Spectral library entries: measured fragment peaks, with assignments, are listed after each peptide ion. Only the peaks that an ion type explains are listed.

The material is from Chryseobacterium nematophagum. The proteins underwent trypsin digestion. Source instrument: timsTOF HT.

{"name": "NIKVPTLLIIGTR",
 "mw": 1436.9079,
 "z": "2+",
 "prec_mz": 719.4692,
 "peak_mz": [339.206, 356.228, 437.287, 446.269, 455.299, 492.325, 496.830, 538.361, 596.893, 662.443, 672.430, 710.448, 886.573, 983.626, 1082.692, 1210.794, 1211.795, 1437.921],
 "abundance": [3, 13, 5, 3, 27, 3, 3, 3, 4, 6, 9, 8, 4, 100, 19, 3, 4, 52],
 "annotation": ["b3-NH3", "b3", "b4-H2O", "y4", "b4", "y9^2", "b9^2", "PTLLI internal", "y11-H2O^2", "y12^2", "y6", "precursor-H2O^2", "y8", "y9", "y10", "y11", "y11 isotope", "precursor"]}
P(correct): 99%

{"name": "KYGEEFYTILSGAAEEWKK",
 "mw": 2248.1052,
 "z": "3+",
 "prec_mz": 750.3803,
 "peak_mz": [461.287, 500.723, 590.325, 607.270, 719.375, 721.347, 736.329, 754.337, 790.413, 861.446, 917.407, 918.466, 990.456, 1000.441, 1005.501, 1018.452, 1113.513, 1118.586, 1131.539, 1331.655, 1957.955],
 "abundance": [9, 13, 10, 4, 16, 3, 4, 23, 22, 18, 13, 42, 4, 22, 100, 52, 4, 40, 28, 4, 9],
 "annotation": ["y3", "b8-H2O^2", "y4", "b5", "y5", "b13-H2O^2", "b6-H2O", "b6", "y6", "y7", "b7", "y8", "a8", "b8-H2O", "y9", "b8", "b9-H2O", "y10", "b9", "b11", "y17"]}
P(correct): 99%

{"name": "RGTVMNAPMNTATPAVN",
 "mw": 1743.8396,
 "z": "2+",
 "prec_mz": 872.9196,
 "peak_mz": [383.196, 400.220, 501.271, 578.279, 659.329, 673.319, 713.345, 730.367, 757.367, 797.892, 863.920, 958.458, 1015.484, 1173.552, 1226.580, 1244.587, 1317.646, 1327.624, 1345.640, 1495.720, 1595.779, 1612.792],
 "abundance": [7, 81, 17, 10, 8, 12, 7, 36, 11, 15, 18, 6, 9, 22, 23, 33, 6, 32, 100, 20, 15, 22],
 "annotation": ["y4-NH3", "y4", "y5", "b11-H2O^2", "b6", "b13^2", "b7-NH3", "b7", "b15^2", "b16-H2O^2", "precursor-H2O^2", "b9", "y10", "b11", "b12-H2O", "b12", "a13", "b13-H2O", "b13", "b15-H2O", "b16-NH3", "b16"]}
P(correct): 90%

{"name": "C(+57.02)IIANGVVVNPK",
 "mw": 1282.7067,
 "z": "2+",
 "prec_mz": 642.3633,
 "peak_mz": [244.165, 246.127, 274.120, 341.185, 342.177, 358.208, 387.205, 440.253, 457.277, 458.240, 539.320, 556.346, 612.282, 629.308, 633.850, 634.357, 655.415, 700.380, 710.363, 712.434, 728.374, 826.482, 880.487, 897.515, 908.496, 909.484, 1010.601, 1106.654],
 "abundance": [3, 38, 23, 4, 5, 25, 19, 3, 14, 5, 3, 24, 4, 4, 2, 3, 9, 3, 3, 32, 3, 46, 7, 100, 3, 3, 92, 4],
 "annotation": ["y2", "a2", "b2", "y3-NH3", "ANGV internal", "y3", "b3", "y4-NH3", "y4", "b4", "y5-NH3", "y5", "b6-NH3", "b6", "precursor-NH3^2", "precursor-NH3^2 isotope", "y6", "a7", "b7-H2O", "y7", "b7", "y8", "y9-NH3", "y9", "b9-H2O", "b9-NH3", "y10", "y11-NH3"]}
P(correct): 99%